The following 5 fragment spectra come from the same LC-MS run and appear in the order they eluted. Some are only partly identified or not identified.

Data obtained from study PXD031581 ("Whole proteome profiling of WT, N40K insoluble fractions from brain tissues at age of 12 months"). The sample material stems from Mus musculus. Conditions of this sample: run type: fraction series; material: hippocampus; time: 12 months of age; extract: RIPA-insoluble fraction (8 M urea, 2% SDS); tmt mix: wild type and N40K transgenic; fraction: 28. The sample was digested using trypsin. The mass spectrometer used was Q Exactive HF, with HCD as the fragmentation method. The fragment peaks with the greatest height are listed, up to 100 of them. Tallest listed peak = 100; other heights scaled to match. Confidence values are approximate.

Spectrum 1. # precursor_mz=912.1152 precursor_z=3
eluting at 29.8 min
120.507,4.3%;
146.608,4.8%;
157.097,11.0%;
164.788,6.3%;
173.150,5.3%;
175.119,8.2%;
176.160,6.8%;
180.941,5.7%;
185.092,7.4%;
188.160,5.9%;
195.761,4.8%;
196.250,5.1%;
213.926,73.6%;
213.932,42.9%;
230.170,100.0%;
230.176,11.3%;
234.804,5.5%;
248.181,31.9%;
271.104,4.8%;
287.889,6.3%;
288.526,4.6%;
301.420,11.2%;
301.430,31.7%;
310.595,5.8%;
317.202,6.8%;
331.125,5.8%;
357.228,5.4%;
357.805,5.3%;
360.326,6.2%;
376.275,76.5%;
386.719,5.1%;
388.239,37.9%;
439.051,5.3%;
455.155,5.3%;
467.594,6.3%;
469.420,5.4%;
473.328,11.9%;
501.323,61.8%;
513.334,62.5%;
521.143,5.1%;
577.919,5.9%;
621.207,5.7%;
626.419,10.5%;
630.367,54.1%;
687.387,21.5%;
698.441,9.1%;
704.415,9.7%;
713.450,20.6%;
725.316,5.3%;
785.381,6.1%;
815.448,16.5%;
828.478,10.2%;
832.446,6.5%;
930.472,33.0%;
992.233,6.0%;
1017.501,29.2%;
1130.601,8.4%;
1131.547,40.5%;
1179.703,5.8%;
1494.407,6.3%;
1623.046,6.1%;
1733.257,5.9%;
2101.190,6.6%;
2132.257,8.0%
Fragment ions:
y1 +K(tmt) 376.275
y2 +H 513.334
y3 +L 626.419
y4 +S 713.450
y4²⁺ 357.228
y5 +D 828.478
y8 +SSQ 1130.601
b1 +(tmt)-S 317.202
b2 +A 388.239
b3 +L 501.323
b4 +E 630.367
b5 +G 687.387
b6 +Q 815.448
b7 +D 930.472
b8 +S 1017.501
b9 +N 1131.547
a3 473.328
int PS-CO 157.097
int PS 185.092
int QDS 331.125
intact tag 230.170
Candidates:
1) (tmt)-SALEGQDSNPSSSNSSQDSLHK(tmt) as its M+1 isotope [80%]
2) (tmt)-SALEGQDSNPSSSN(deam)SSQDSLHK(tmt) [15%]
Either deamidation, or the instrument picked a heavier isotope.
From protein: Liprin-alpha 4 (Ppfia4, B8QI36) | Residues: 726-747 | Organism: Mus musculus

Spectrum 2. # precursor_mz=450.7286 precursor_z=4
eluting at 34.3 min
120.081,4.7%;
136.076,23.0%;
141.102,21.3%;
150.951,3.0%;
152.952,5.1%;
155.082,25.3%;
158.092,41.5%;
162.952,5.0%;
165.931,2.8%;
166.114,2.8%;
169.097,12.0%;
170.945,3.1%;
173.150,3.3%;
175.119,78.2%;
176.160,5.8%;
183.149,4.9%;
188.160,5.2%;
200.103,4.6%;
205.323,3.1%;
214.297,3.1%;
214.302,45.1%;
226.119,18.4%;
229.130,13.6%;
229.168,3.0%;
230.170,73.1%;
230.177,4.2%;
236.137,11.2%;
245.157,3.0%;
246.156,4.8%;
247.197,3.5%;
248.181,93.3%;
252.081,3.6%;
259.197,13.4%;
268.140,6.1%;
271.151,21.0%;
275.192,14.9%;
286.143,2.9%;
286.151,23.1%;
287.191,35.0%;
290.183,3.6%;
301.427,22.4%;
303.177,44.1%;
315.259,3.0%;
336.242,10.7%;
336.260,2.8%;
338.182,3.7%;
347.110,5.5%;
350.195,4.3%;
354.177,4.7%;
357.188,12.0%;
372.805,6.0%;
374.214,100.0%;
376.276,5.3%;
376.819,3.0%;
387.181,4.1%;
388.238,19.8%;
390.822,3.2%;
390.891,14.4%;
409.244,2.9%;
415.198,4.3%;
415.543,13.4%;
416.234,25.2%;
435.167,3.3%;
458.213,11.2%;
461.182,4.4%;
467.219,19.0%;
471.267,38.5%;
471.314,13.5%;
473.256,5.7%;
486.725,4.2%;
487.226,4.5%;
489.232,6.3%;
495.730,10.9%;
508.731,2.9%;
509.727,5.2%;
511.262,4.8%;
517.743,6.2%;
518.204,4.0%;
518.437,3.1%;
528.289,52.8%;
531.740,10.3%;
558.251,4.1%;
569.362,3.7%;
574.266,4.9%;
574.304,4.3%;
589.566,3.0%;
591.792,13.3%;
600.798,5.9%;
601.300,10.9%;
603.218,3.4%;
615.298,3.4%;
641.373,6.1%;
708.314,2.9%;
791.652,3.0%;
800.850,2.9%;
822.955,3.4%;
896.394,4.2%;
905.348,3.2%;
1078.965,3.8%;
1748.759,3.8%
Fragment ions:
y1 +R 175.119
y2 +A 246.156
y3 +G 303.177
y4 +A 374.214
y5 +P 471.267
y5²⁺ 236.137
y6 +G 528.289
y13²⁺ 591.792
b1 +(tmt)-G 287.191
b2 +E 416.234
y1-NH3 158.092
y2-NH3 229.130
y3-NH3 286.151
y4-NH3 357.188
y6-NH3 511.262
a1 259.197
a2 388.238
int PA-CO 141.102
int GP 155.082
int PA 169.097
int AQ 200.103
int GPA 226.119
int AQGP 354.177
intact tag 230.170
Candidates:
1) (tmt)-GEAGAQGPMGPSGPAGAR as its M+3 isotope [85%]
2) (tmt)-GEAGAQ(deam)GPMGPSGPAGAR as its M+2 isotope [15%]
Either deamidation, or the instrument picked a heavier isotope.
From protein: Collagen alpha-1(II) chain (Col2a1, P28481) | Residues: 1089-1106 | Organism: Mus musculus | Residues whose order the peaks leave open: A3-A5, Q6-S12

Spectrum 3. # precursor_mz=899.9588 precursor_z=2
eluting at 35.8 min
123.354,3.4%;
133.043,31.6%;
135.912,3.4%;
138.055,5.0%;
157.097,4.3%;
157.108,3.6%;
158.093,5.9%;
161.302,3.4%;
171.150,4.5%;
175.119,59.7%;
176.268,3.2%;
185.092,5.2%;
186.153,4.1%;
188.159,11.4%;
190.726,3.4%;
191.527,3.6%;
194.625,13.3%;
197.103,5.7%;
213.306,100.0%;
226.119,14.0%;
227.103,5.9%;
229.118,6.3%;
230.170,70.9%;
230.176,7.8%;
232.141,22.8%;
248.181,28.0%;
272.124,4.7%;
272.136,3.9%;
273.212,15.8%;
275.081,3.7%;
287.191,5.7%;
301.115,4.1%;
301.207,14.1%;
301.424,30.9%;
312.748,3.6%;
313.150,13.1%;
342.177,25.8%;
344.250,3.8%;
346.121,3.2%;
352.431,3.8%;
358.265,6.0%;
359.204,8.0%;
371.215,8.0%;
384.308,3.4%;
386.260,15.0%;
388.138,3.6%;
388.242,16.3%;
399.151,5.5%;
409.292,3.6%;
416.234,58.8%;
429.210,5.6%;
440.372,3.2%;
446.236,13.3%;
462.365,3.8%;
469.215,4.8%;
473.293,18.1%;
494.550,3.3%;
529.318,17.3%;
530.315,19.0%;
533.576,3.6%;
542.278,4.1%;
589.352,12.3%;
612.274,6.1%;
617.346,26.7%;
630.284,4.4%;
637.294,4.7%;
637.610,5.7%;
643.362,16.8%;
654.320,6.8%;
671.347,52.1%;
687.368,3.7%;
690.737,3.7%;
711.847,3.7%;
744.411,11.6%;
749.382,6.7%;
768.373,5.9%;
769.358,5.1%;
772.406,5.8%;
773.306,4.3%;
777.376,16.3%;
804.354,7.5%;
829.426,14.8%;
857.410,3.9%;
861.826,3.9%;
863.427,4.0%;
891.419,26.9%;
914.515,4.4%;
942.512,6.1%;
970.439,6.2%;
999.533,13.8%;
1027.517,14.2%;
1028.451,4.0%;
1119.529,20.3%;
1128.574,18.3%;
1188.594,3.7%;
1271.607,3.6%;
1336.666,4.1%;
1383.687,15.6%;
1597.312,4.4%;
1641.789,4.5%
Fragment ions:
y1 +R 175.119
y3 +PS 359.204
y4 +S 446.236
y6 +PQ 671.347
y8 +GE 857.410
y8²⁺ 429.210
y10 +GI 1027.517
y13 +LNQ(deam) 1383.687
b1 +(tmt)-A 301.207
b2 +D 416.234
b3 +L 529.318
b4 +N 643.362
b5 +Q(deam) 772.406
b6 +G 829.426
b7 +I 942.512
b8 +G 999.533
b9 +E 1128.574
y1-H2O 157.108
y1-NH3 158.093
y3-NH3 342.177
y6-NH3 654.320
b11-NH3 1336.666
a1 273.212
a2 388.242
a5 744.411
a7 914.515
int SPS 272.124
int NQ(deam)G 301.115
int PQS 313.150
intact tag 230.170
Candidates:
1) (tmt)-ADLNQ(deam)GIGEPQSPSR [99%]
Error: -1.6 ppm | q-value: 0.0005 | From protein: EF-hand domain-containing protein D2 (Efhd2, Q9D8Y0) | Residues: 63-77 | Organism: Mus musculus | Residues whose order the peaks leave open: P10-Q11, P13-S14

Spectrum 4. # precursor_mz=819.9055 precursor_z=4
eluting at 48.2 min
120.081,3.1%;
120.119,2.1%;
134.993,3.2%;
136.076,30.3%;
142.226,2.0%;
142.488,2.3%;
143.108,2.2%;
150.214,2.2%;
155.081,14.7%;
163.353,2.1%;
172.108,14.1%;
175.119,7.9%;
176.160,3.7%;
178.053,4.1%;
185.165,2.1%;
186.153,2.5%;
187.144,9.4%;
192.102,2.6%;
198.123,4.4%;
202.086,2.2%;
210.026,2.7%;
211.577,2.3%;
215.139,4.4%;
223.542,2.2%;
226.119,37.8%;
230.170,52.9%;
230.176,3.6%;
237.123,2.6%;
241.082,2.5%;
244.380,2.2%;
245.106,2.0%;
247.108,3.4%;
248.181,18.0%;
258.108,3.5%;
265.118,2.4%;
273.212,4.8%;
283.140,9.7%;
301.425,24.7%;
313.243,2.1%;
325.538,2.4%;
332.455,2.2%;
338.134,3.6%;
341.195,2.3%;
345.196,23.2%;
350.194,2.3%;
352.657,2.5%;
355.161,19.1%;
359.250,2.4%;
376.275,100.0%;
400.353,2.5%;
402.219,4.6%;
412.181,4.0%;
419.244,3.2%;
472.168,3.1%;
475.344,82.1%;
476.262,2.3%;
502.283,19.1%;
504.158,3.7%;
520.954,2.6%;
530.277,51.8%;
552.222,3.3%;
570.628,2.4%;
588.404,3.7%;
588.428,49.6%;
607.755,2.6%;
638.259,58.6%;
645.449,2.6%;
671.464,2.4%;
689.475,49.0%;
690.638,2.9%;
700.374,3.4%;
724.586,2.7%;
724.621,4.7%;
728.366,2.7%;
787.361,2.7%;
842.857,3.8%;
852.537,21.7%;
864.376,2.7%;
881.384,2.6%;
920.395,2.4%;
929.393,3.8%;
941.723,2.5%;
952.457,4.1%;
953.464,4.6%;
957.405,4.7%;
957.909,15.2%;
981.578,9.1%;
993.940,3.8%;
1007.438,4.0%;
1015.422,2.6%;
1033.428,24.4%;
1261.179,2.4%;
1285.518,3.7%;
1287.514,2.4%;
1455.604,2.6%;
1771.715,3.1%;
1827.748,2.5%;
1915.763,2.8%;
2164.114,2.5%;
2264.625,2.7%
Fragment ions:
y1 +K(tmt) 376.275
y2 +V 475.344
y3 +L 588.428
y4 +T 689.475
y5 +Y 852.537
y6 +E 981.578
b1 +(tmt)-D 345.196
b2 +G 402.219
b3 +Q 530.277
b5 +PC(cam) 787.361
b7 +MD 1033.428
b9 +HD 1285.518
b13²⁺ 864.376
b15²⁺ +EG 957.405
b17³⁺ +VG 690.638
y1-NH3 359.250
y4-H2O 671.464
b7-H2O 1015.422
a3 502.283
int GP 155.081
int TL-CO 187.144
int QP-CO 198.123
int TL 215.139
int QP 226.119
int YT-CO 237.123
int YT-H2O 247.108
int QE 258.108
int YT 265.118
int GQP 283.140
int PQE 355.161
int GPQE 412.181
int PC(cam)MD 504.158
Imm-Y 136.076
intact tag 230.170
b15²⁺ 13C 957.909
Candidates:
1) (tmt)-DGQPC(cam)MDHDRQTGEGVGPQEYTLVK(tmt) as its M+1 isotope [98%]
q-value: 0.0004 | From protein: Leucine--tRNA ligase, cytoplasmic (Lars1, Q8BMJ2) | Residues: 246-270 | Organism: Mus musculus | Residues whose order the peaks leave open: P4-C5, M6-D7, H8-D9, R10-G13, E14-G15, V16-G17, P18-Q19

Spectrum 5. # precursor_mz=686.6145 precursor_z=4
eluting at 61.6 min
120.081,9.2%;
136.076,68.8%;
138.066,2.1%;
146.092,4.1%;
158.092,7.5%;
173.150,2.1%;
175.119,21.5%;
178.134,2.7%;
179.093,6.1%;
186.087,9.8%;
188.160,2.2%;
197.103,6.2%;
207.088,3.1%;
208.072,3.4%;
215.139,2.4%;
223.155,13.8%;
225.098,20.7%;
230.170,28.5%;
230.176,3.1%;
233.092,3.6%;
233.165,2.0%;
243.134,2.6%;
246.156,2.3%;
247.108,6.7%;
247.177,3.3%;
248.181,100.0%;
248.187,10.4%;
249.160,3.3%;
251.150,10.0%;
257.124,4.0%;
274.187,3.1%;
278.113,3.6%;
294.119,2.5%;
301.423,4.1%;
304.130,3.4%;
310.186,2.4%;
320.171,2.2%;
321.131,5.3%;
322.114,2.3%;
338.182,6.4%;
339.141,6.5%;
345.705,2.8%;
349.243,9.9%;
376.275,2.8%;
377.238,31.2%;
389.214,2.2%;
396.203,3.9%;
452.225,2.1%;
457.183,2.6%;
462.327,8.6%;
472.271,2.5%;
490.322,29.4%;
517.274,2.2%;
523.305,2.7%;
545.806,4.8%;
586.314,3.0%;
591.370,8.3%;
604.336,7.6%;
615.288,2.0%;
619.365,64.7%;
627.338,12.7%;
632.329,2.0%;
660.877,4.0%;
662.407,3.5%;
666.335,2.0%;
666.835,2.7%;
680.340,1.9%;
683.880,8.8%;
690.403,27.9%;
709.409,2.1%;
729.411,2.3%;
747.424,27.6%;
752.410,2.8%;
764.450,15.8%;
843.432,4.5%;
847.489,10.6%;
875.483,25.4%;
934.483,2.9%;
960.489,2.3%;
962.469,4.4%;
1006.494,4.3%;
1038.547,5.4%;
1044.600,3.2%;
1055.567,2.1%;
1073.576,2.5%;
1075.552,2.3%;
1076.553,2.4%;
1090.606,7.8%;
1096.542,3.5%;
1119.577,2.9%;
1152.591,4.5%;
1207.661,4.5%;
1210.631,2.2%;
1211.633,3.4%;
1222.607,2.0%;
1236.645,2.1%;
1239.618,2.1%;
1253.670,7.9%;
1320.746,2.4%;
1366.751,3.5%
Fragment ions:
y1 +R 175.119
y2 +A 246.156
y8 960.489
y9 +L 1073.576
y10 +Y 1236.645
b7 1044.600
b8 +Y 1207.661
b9 +I 1320.746
y1-NH3 158.092
y9-H2O 1055.567
Imm-Y 136.076
intact tag 230.170
Candidates:
1) (tmt)-APLLYEQYIGQYLTQEELNAR as its M+2 isotope [40%]